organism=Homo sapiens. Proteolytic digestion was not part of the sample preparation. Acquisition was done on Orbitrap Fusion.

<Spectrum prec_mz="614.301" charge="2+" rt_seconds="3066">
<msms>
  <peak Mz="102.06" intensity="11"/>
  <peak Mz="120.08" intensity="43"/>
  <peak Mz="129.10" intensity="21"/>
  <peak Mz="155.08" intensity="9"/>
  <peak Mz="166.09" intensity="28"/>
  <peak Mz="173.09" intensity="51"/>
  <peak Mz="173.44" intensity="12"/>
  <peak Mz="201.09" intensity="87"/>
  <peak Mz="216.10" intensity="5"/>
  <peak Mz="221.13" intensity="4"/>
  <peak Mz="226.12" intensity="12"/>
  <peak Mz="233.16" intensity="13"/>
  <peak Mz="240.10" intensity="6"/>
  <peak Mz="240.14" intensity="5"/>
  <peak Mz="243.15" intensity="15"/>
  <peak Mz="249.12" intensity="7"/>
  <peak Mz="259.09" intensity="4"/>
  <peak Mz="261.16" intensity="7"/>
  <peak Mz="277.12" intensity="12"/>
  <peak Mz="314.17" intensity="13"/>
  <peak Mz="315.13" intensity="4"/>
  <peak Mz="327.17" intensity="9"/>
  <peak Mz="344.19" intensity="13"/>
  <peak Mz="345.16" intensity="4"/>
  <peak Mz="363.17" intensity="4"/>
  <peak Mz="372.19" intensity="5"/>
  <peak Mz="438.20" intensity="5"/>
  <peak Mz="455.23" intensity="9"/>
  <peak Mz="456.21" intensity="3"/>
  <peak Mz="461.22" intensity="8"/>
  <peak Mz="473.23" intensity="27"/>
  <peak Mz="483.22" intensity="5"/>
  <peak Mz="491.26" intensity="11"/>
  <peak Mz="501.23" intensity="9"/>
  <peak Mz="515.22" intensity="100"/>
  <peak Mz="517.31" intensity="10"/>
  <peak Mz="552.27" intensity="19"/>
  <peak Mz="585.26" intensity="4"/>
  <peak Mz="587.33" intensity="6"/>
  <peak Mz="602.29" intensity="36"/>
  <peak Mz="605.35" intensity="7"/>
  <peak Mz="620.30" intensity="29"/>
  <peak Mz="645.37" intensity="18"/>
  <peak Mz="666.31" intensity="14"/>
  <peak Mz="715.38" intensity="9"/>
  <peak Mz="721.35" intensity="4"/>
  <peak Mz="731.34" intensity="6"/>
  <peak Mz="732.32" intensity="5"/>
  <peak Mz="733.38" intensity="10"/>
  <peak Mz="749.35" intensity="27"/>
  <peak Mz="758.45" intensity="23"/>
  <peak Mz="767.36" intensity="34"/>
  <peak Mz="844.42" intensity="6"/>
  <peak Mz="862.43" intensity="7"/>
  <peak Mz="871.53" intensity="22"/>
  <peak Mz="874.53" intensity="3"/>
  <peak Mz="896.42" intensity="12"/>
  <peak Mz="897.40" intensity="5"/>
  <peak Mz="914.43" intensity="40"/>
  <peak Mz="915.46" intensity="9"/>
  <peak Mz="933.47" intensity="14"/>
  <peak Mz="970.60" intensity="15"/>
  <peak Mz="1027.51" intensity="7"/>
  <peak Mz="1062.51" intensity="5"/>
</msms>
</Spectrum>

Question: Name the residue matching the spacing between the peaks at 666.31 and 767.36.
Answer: The step is 101.05; threonine (T) has residue mass 101.05 and matches it.

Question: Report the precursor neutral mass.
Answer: That works out to 1226.587 Da: (m/z − 1.00728) × 2.

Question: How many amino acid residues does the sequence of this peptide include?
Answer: It contains 10 residues.

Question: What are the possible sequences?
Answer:
#1 AEIFTNKEEF | secure

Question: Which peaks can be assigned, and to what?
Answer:
b2 201.09
a2 173.09
immonium F 120.08
y7 914.43
y6 767.36
y1 166.09
y6-18 749.35
TNKE internal 473.23
y4 552.27
NK internal 243.15
b8 933.47
y5 666.31
b3 314.17
TNK internal 344.19
IF-28 internal 233.16
y2-18 277.12
y7-18 896.42
immonium E 102.06
FTNK internal 491.26
NKEE internal 501.23
b8-18 915.46
IF internal 261.16
FT internal 249.12
y8 1027.51
NKE internal 372.19
TN internal 216.10
y7-17 897.40
b9 1062.51
FTN internal 363.17
FT-28 internal 221.13
FTN-18 internal 345.16
EE internal 259.09

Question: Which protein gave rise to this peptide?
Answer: Cytochrome P450 26A1 (CYP26A1, O43174), residues 405 to 414.

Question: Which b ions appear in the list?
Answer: b2, b3, b8 and b9.

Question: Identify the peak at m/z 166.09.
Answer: Identity of m/z 166.09: y1 - the last residue (F), charge 1+.